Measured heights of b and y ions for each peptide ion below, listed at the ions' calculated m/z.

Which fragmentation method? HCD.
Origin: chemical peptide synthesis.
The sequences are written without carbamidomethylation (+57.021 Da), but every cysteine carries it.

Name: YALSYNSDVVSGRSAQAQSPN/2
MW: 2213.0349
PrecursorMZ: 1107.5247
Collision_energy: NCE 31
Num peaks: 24
133.06 60 y1
230.11 999 y2
235.11 262 b2
317.15 466 y3
348.19 78 b3
435.22 66 b4
445.20 28 y4
598.29 20 b5
644.30 20 y6
712.33 19 b6
914.39 88 b8
949.46 31 b18²⁺
958.47 23 y9
1013.46 55 b9
1015.49 171 y10
1102.52 398 y11
1201.59 300 y12
1300.66 126 y13
1412.68 21 b13
1415.69 94 y14
1502.72 108 y15
1616.76 91 y16
1698.81 27 b16
1897.90 26 b18

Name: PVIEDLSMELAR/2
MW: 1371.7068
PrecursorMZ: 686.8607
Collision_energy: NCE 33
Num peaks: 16
175.12 125 y1
197.13 982 b2
246.16 34 y2
310.21 198 b3
359.24 85 y3
439.26 91 b4
488.28 54 y4
554.28 130 b5
619.32 108 y5
667.37 26 b6
706.36 396 y6
819.44 374 y7
934.47 473 y8
1063.51 801 y9
1176.59 999 y10
1275.66 154 y11

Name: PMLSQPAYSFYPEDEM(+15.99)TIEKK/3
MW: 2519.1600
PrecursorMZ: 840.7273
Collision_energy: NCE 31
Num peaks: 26
147.11 171 y1
229.10 559 b2
275.21 194 y2
342.18 216 b3
404.25 114 y3
429.22 124 b4
517.33 80 y4
557.28 432 b5
618.29 487 y10²⁺
699.83 81 y11²⁺
725.37 220 b7
765.42 73 y6
773.36 56 y12²⁺
888.43 130 b8
894.46 141 y7
898.41 42 y14²⁺
975.46 176 b9
982.45 153 y16²⁺
1009.49 186 y8
1122.53 95 b10
1138.53 124 y9
1146.54 35 y19²⁺
1235.58 999 y10
1285.59 42 b11
1398.65 163 y11
1632.75 73 y13

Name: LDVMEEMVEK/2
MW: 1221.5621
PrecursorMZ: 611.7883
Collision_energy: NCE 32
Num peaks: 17
147.11 77 y1
229.12 760 b2
276.16 172 y2
328.19 292 b3
375.22 178 y3
448.20 32 y7²⁺
459.23 25 b4
497.73 23 y8²⁺
506.26 214 y4
588.27 30 b5
635.31 248 y5
717.31 14 b6
764.35 646 y6
848.35 14 b7
895.39 999 y7
994.46 566 y8
1109.49 419 y9

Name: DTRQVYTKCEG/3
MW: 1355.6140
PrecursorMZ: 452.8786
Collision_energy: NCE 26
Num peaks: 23
205.08 7 y2
217.08 70 b2
251.12 243 b4²⁺
297.63 57 y5²⁺
300.66 134 b5²⁺
365.11 271 y3
373.18 115 b3
379.16 142 y6²⁺
382.19 49 b6²⁺
428.70 13 y7²⁺
432.71 33 b7²⁺
493.21 252 y4
501.24 820 b4
570.78 183 y9²⁺
576.78 74 b9²⁺
594.26 944 y5
600.31 999 b5
621.30 44 y10²⁺
641.30 75 b10²⁺
757.32 471 y6
763.37 89 b6
856.39 17 y7
864.42 29 b7

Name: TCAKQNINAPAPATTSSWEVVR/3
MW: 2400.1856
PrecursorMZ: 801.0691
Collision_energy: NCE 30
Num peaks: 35
175.12 101 y1
262.09 146 b2
274.19 50 y2
333.12 64 b3
352.16 27 b6²⁺
373.26 56 y3
408.71 60 b7²⁺
461.22 24 b4
465.73 166 b8²⁺
501.25 287 b9²⁺
502.30 51 y4
549.77 84 b10²⁺
585.29 66 b11²⁺
589.28 71 b5
616.82 825 y11²⁺
652.34 104 y12²⁺
688.38 100 y5
700.86 177 y13²⁺
703.32 107 b6
736.38 48 y14²⁺
770.38 39 b15²⁺
775.41 173 y6
816.40 166 b7
862.44 321 y7
930.45 102 b8
963.49 334 y8
1001.48 346 b9
1035.04 19 y19²⁺
1064.54 487 y9
1135.57 215 y10
1169.57 212 b11
1232.63 999 y11
1303.66 153 y12
1400.72 388 y13
1471.75 26 y14

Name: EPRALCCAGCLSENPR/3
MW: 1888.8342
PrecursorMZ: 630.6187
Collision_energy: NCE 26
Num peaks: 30
175.12 15 y1
272.17 154 y2
301.65 16 y5²⁺
358.19 52 y6²⁺
364.18 25 b6²⁺
386.21 121 y3
438.21 112 y7²⁺
444.20 92 b7²⁺
466.72 16 y8²⁺
479.72 135 b8²⁺
502.23 14 y9²⁺
508.23 106 b9²⁺
515.26 213 y4
567.32 65 b5
582.25 21 y10²⁺
588.24 158 b10²⁺
602.29 999 y5
644.78 50 b11²⁺
662.27 71 y11²⁺
688.30 22 b12²⁺
715.37 631 y6
727.36 80 b6
875.40 246 y7
887.39 105 b7
932.43 639 y8
958.42 112 b8
1003.46 129 y9
1015.44 128 b9
1163.49 19 y10
1175.48 86 b10